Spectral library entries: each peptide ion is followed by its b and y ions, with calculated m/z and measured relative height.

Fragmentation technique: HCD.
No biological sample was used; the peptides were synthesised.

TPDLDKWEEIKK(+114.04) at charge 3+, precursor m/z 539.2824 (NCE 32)
1. peak 199.1077 / 30 = b2
2. peak 261.1557 / 44 = y1
3. peak 314.1347 / 18 = b3
4. peak 389.2507 / 39 = y2
5. peak 427.2187 / 7 = b4
6. peak 428.7136 / 11 = b7²⁺
7. peak 493.2349 / 6 = b8²⁺
8. peak 502.3347 / 24 = y3
9. peak 537.8007 / 14 = y7²⁺
10. peak 542.2457 / 11 = b5
11. peak 595.3142 / 25 = y8²⁺
12. peak 631.3774 / 34 = y4
13. peak 651.8563 / 34 = y9²⁺
14. peak 670.3406 / 10 = b6
15. peak 709.3698 / 100 = y10²⁺
16. peak 757.8961 / 52 = y11²⁺
17. peak 760.4199 / 49 = y5
18. peak 946.4993 / 42 = y6
19. peak 985.4625 / 4 = b8
20. peak 1074.5942 / 6 = y7
21. peak 1114.5051 / 4 = b9
22. peak 1227.5892 / 6 = b10

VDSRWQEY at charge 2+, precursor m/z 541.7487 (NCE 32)
1. peak 182.0812 / 87 = y1
2. peak 215.1026 / 32 = b2
3. peak 311.1237 / 3 = y2
4. peak 386.6905 / 7 = b6²⁺
5. peak 451.2118 / 4 = b7²⁺
6. peak 458.2358 / 26 = b4
7. peak 644.3151 / 15 = b5
8. peak 772.3737 / 68 = b6
9. peak 781.3628 / 8 = y5
10. peak 868.3948 / 80 = y6
11. peak 901.4163 / 52 = b7
12. peak 983.4218 / 100 = y7

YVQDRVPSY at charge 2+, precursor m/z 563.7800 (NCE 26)
1. peak 182.0812 / 10 = y1
2. peak 263.1390 / 31 = b2
3. peak 269.1132 / 3 = y2
4. peak 366.1660 / 44 = y3
5. peak 381.2007 / 3 = b6²⁺
6. peak 391.1976 / 5 = b3
7. peak 429.7271 / 6 = b7²⁺
8. peak 432.7141 / 15 = y7²⁺
9. peak 465.2344 / 6 = y4
10. peak 473.2431 / 7 = b8²⁺
11. peak 482.2484 / 7 = y8²⁺
12. peak 506.2245 / 1 = b4
13. peak 621.3355 / 5 = y5
14. peak 662.3256 / 7 = b5
15. peak 736.3624 / 23 = y6
16. peak 761.3940 / 46 = b6
17. peak 864.4210 / 100 = y7
18. peak 945.4789 / 9 = b8
19. peak 963.4894 / 8 = y8

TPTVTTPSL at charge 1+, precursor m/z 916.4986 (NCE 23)
1. peak 199.1077 / 2 = b2
2. peak 300.1554 / 3 = b3
3. peak 316.1867 / 24 = y3
4. peak 399.2238 / 23 = b4
5. peak 417.2344 / 15 = y4
6. peak 500.2715 / 24 = b5
7. peak 518.2820 / 7 = y5
8. peak 601.3192 / 100 = b6
9. peak 617.3505 / 4 = y6
10. peak 698.3719 / 2 = b7
11. peak 718.3981 / 3 = y7
12. peak 785.4039 / 9 = b8
13. peak 815.4509 / 2 = y8

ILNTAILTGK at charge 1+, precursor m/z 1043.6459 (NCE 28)
1. peak 227.1754 / 4 = b2
2. peak 305.1819 / 15 = y3
3. peak 341.2183 / 7 = b3
4. peak 418.2660 / 73 = y4
5. peak 442.2660 / 7 = b4
6. peak 513.3031 / 100 = b5
7. peak 531.3501 / 42 = y5
8. peak 602.3872 / 18 = y6
9. peak 626.3872 / 78 = b6
10. peak 703.4349 / 14 = y7
11. peak 739.4713 / 21 = b7
12. peak 817.4778 / 23 = y8
13. peak 840.5189 / 18 = b8
14. peak 897.5404 / 4 = b9
15. peak 930.5618 / 6 = y9

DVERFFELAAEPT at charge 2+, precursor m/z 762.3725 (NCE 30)
1. peak 120.0655 / 5 = y1
2. peak 217.1183 / 100 = y2
3. peak 346.1609 / 1 = y3
4. peak 462.2165 / 3 = b7²⁺
5. peak 500.2463 / 1 = b4
6. peak 518.7585 / 6 = b8²⁺
7. peak 554.2771 / 3 = b9²⁺
8. peak 794.3832 / 2 = b6
9. peak 923.4258 / 12 = b7
10. peak 1036.5098 / 9 = b8
11. peak 1107.5470 / 10 = b9
12. peak 1178.5841 / 13 = b10
13. peak 1307.6266 / 48 = b11

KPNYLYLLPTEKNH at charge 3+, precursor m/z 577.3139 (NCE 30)
1. peak 156.0768 / 7 = y1
2. peak 270.1197 / 7 = y2
3. peak 314.6561 / 1 = y5²⁺
4. peak 363.1825 / 84 = y6²⁺
5. peak 390.2080 / 4 = b6²⁺
6. peak 398.2146 / 5 = y3
7. peak 419.7245 / 10 = y7²⁺
8. peak 446.7500 / 3 = b7²⁺
9. peak 503.2613 / 3 = b4
10. peak 527.2573 / 7 = y4
11. peak 616.3453 / 18 = b5
12. peak 628.3049 / 16 = y5
13. peak 725.3577 / 100 = y6
14. peak 779.4086 / 49 = b6
15. peak 787.9325 / 1 = b13²⁺
16. peak 801.4197 / 2 = y13²⁺
17. peak 838.4418 / 8 = y7
18. peak 892.4927 / 72 = b7
19. peak 951.5258 / 1 = y8
20. peak 1005.5768 / 20 = b8